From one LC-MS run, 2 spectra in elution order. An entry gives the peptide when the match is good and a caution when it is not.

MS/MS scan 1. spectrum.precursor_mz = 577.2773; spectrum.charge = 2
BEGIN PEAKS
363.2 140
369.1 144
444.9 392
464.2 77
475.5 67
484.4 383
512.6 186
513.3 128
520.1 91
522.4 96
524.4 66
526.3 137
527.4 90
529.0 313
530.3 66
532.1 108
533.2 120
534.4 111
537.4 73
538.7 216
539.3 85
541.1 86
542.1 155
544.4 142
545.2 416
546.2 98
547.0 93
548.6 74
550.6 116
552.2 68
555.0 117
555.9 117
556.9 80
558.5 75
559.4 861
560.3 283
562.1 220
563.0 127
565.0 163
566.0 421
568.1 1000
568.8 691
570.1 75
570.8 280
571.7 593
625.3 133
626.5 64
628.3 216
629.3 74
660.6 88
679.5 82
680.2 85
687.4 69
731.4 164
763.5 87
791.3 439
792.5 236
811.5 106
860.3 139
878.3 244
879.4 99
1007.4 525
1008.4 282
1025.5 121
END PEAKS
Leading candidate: GERGEVYSEK
How sure: high
Other possibilities: nothing close
Peak annotations: 363.2 is y3+, 484.4 is y8++, 526.3 is y4+, 548.6 is y9++, 568.1 is parent-H2O++, 625.3 is y5+, 626.5 is y5+ isotope, 628.3 is b6+, 629.3 is b6+ isotope, 791.3 is b7+, 792.5 is b7+ isotope, 811.5 is y7+, 860.3 is b8-H2O+, 878.3 is b8+, 879.4 is b8+ isotope, 1007.4 is b9+, 1008.4 is b9+ isotope

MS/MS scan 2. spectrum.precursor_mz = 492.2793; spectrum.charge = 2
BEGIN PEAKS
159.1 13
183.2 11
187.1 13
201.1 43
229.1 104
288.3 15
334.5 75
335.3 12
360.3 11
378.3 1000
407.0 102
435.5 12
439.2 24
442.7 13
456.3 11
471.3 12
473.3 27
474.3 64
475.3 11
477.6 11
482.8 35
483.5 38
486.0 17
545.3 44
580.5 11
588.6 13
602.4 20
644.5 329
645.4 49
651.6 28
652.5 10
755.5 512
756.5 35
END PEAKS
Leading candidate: unassigned

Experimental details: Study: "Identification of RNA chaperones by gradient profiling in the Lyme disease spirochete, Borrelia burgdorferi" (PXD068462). Taxonomy: Borreliella burgdorferi. Gradient profiling of Borrelia burgdorferi lysate on a glycerol gradient to find RNA-binding proteins that co-sediment with small RNAs and nascent mRNAs. Proteins in each gradient fraction of one lysate were identified by label-free LC-MS/MS; candidate proteins were then tested for RNA chaperone activity in vitro. Cell lysate separated on 10-40% glycerol gradient into 20 fractions; filter-aided SDS/urea digestion with trypsin, C18 desalting; nanoAcquity BEH C18 nanoLC, LTQ Orbitrap Velos, top-10 data-dependent CID, label-free. Experimental condition: run type: fraction series; strain: B31-5A4; material: cell lysate; medium: BSK-II medium; extract: glycerol gradient 10-40% fraction; fraction: fraction 1. Proteolytic enzyme: trypsin. The instrument was LTQ Orbitrap Velos, and the fragmentation method was CID. Fragment masses are of low resolution, good to about 0.5 m/z.